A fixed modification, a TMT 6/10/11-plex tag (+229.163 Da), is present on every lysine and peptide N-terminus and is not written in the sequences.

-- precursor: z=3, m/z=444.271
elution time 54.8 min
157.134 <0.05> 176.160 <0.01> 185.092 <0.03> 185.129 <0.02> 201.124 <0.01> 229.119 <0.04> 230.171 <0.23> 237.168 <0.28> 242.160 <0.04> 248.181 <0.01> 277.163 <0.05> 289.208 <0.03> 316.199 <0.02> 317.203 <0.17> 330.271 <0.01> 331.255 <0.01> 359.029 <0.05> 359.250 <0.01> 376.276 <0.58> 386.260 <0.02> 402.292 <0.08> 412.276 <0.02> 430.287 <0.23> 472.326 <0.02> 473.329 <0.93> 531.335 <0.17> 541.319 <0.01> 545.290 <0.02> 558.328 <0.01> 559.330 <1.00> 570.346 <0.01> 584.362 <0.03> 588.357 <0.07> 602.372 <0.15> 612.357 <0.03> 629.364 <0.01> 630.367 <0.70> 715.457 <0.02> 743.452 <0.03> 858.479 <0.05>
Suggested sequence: SLEAIDPK 0.99
Formula: C54[13C]8H105N11[15N]2O18
Calculated mass: 1329.7910 Da
Explained intensity: 94%
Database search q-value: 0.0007
Order not shown by the fragments: none
Labelled peaks:
157.134 <0.05>(int AI-CO) 176.160 <0.01>(?) 185.092 <0.03>(?) 185.129 <0.02>(int AI) 201.124 <0.01>(int ID-CO) 229.119 <0.04>(int ID) 230.171 <0.23>(whole tag) 237.168 <0.28>(y2++) 242.160 <0.04>(?) 248.181 <0.01>(?) 277.163 <0.05>(?) 289.208 <0.03>(a1+) 316.199 <0.02>(?) 317.203 <0.17>(b1+) 330.271 <0.01>(?) 331.255 <0.01>(?) 359.029 <0.05>(?) 359.250 <0.01>(y1-NH3+) 376.276 <0.58>(y1+) 386.260 <0.02>(?) 402.292 <0.08>(a2+) 412.276 <0.02>(b2-H2O+) 430.287 <0.23>(b2+) 472.326 <0.02>(?) 473.329 <0.93>(y2+) 531.335 <0.17>(a3+) 541.319 <0.01>(b3-H2O+) 545.290 <0.02>(?) 558.328 <0.01>(?) 559.330 <1.00>(b3+) 570.346 <0.01>(y3-H2O+) 584.362 <0.03>(?) 588.357 <0.07>(y3+) 602.372 <0.15>(a4+) 612.357 <0.03>(b4-H2O+) 629.364 <0.01>(?) 630.367 <0.70>(b4+) 715.457 <0.02>(a5+) 743.452 <0.03>(b5+) 858.479 <0.05>(b6+)

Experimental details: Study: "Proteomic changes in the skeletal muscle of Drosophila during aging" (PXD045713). The sample was obtained from Drosophila melanogaster. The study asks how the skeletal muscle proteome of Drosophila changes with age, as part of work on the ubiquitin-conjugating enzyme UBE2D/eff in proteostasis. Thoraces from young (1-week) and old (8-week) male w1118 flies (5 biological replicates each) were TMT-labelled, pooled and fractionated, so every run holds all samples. Thoraces (50 per sample) homogenised in 8 M urea, LysC/trypsin digestion, TMT 10-plex labelling, pooled, basic pH reverse-phase fractionation, acidic pH C18 nanoLC-MS/MS on Orbitrap Fusion, data-dependent HCD. Digestion of the proteins employed trypsin. Fragmentation: HCD; instrument: Orbitrap Fusion.